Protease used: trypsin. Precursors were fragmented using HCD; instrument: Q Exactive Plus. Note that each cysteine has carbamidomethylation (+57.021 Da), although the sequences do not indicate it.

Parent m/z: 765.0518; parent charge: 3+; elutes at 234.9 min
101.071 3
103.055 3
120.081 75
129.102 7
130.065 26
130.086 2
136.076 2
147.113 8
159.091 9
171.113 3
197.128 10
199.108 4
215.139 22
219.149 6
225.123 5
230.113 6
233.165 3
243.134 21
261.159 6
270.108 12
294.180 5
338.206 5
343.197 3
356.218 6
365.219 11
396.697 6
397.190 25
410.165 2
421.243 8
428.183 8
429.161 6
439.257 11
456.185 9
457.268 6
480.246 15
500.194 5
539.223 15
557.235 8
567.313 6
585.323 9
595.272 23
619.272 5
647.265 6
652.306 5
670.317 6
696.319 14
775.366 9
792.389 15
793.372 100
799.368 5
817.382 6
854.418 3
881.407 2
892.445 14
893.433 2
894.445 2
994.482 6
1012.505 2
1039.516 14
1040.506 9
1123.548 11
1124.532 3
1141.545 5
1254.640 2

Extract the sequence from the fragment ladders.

The precursor, m/z 765.0518 with charge state 3+, has neutral mass 2292.134 Da.

y ladder, read from the C-terminal end, beginning with water plus a proton (19.018):
y1 147.113: +128.095 = K
y2 294.180: +147.067 = F
y3 365.219: +71.039 = A
y4 480.246: +115.027 = D
y5 595.272: +115.026 = a mass that would fit D
y6 696.319: +101.047 = T
y7 793.372: +97.053 = P
y8 892.445: +99.073 = V
y9 1039.516: +147.071 = F
Beyond the last y ion, up to the whole peptide (MH+): 1253.62 = a gap of unknown composition

With a proton (1.007) as the starting point, the b ladder from the N-terminus reads:
b2 243.134: +242.127 = a gap that may be E + L/I, or K + N (this step gives no order)
b3 356.218: +113.084 = L/I
b4 457.268: +101.050 = T
b5 585.323: +128.055 = Q
b? 854.418: +269.095 = a gap of unknown composition
b? 1040.506: +186.088 = W
b? 1141.545: +101.039 = T
b? 1254.640: +113.095 = L/I

Partial sequence: {242.127}LTQ{269.095}WTLFVPT{115.026}DAFK. L = Leu or Ile.

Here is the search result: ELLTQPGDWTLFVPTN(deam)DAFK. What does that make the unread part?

Gap 242.127 -> EL (242.127)
Gap 269.095 -> PGD (269.101)
Gap 115.026 -> N(deam) (115.027)
The whole peptide comes to 2292.131 Da, against 2292.134 measured.

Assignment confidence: 99%
Labelled peaks:
| m/z | ion |
|---|---|
| 101.07 | Q immonium |
| 120.08 | F immonium |
| 129.10 | y1-H2O |
| 130.09 | y1-NH3 |
| 147.11 | y1 |
| 159.09 | W immonium |
| 171.11 | int. PT-CO |
| 197.13 | int. VP |
| 199.11 | int. PT |
| 215.14 | a2 |
| 225.12 | b2-H2O |
| 230.11 | int. TQ |
| 233.17 | int. LF-CO |
| 243.13 | b2 |
| 261.16 | int. LF |
| 270.11 | int. PGD |
| 294.18 | y2 |
| 338.21 | b3-H2O |
| 343.20 | int. LTQ |
| 356.22 | b3 |
| 365.22 | y3 |
| 397.19 | y7^2+ |
| 429.16 | int. PTN(deam)D |
| 439.26 | b4-H2O |
| 456.19 | int. PGDW |
| 457.27 | b4 |
| 480.25 | y4 |
| 557.24 | int. PGDWT |
| 567.31 | b5-H2O |
| 585.32 | b5 |
| 595.27 | y5 |
| 647.27 | int. PTN(deam)DAF |
| 670.32 | int. PGDWTL |
| 696.32 | y6 |
| 775.37 | y7-H2O |
| 793.37 | y7 |
| 854.42 | b8 |
| 892.45 | y8 |
| 1012.51 | a9 |
| 1039.52 | y9 |
| 1040.51 | b9 |
| 1123.55 | b10-H2O |
| 1124.53 | b10-NH3 |
| 1141.55 | b10 |
| 1254.64 | b11 |